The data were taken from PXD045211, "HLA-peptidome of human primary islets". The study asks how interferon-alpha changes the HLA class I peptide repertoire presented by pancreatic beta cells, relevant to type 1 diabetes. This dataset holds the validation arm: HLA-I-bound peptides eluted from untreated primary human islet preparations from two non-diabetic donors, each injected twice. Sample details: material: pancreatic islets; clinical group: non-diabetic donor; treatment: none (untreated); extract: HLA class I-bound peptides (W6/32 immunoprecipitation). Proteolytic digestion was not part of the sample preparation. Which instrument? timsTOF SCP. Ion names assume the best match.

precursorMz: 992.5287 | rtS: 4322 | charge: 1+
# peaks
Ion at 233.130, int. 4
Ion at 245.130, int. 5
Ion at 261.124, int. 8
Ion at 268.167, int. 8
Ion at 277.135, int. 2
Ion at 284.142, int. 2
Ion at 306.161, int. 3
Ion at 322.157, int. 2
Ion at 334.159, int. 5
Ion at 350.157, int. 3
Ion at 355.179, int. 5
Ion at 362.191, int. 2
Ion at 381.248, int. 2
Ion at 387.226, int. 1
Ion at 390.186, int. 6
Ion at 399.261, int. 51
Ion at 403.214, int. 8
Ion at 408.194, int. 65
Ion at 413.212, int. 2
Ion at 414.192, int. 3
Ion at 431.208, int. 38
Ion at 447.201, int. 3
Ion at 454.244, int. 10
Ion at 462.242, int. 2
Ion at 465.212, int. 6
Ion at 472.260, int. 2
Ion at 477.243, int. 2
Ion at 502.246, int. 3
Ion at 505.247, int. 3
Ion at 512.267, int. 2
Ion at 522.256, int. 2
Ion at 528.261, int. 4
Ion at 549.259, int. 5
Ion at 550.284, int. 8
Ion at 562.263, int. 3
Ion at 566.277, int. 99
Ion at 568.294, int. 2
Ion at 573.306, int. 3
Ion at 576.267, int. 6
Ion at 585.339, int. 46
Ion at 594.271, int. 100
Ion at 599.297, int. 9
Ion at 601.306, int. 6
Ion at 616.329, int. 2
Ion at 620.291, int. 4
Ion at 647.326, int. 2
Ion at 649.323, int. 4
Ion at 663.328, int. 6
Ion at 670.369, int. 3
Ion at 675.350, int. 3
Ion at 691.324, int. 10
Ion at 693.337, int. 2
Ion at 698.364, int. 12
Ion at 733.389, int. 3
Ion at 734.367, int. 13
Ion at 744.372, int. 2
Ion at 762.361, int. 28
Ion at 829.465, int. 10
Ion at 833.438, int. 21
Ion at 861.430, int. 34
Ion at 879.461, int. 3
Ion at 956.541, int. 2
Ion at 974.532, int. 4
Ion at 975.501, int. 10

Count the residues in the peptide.
Peptide length = 8 residues.

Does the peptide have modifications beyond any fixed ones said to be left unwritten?
No, none.

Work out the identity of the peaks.
- y4, 399.261
- y5 +W, 585.339
- y7 +PF, 829.465
- b2 +YP, 261.124
- b3 +F, 408.194
- b4 +W, 594.271
- b5 +P, 691.324
- b6 +A, 762.361
- b7 +V, 861.430
- y4-H2O, 381.248
- b4-H2O, 576.267
- a2, 233.130
- a4, 566.277
- a5, 663.328
- a6, 734.367
- a7, 833.438
- precursor-NH3, 975.501
- internal PF, 245.130
- internal PAV, 268.167
- internal WP, 284.142
- internal FW-CO, 306.161
- internal FW, 334.159
- internal WPA, 355.179
- internal PFW, 431.208
- internal WPAV, 454.244
- internal FWPA, 502.246
- internal PFWP, 528.261
- internal PFWPA, 599.297
- internal PFWPAV, 698.364

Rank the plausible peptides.
YPFWPAVI
ID confidence: 0.99

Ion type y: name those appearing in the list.
y4, y5 and y7.

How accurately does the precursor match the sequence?
The m/z should be 992.5240 in theory, so the error is +4.7 ppm.

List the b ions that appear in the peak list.
b2, b3, b4, b5, b6 and b7.